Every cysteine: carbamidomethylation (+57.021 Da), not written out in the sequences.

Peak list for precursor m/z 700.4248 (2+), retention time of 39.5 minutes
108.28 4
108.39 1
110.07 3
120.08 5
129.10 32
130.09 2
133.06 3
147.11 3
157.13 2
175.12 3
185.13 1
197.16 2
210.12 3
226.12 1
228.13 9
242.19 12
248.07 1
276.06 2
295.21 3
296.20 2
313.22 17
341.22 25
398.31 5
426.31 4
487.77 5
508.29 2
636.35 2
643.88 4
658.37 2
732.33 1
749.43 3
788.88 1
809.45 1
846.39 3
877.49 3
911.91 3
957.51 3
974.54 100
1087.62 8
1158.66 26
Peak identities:
y1 +R	175.12
y4 +GYL	508.29
y5 +Q	636.35
y6 +L	749.43
y7 +Q	877.49
y8 +P	974.54
y8++	487.77
y9 +I	1087.62
y10 +A	1158.66
y11++ +K	643.88
b2 +IK	242.19
b3 +A	313.22
b4 +I	426.31
y8-NH3	957.51
b3-H2O	295.21
b3-NH3	296.20
a4	398.31
int AI-CO	157.13
int AI	185.13
int PQ	226.12
Interpretation: IKAIPQLQGYLR
Conf.: very high, 99%
Modifications: none | Monoisotopic mass: 1398.8347 Da | Cleavages seen: 9 of 11 | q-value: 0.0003 | Organism: Homo sapiens | Measured neutral mass: 1398.835 Da | Order not fixed by the main ion series: G9-L11

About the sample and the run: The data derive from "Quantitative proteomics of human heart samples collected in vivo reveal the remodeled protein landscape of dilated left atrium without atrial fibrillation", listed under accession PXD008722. Organism: Homo sapiens. Sample conditions: material: right atrium biopsy; clinical group: mitral valve regurgitation; fraction: 6. The sample was digested using trypsin. Instrument: Q Exactive; fragmentation: HCD.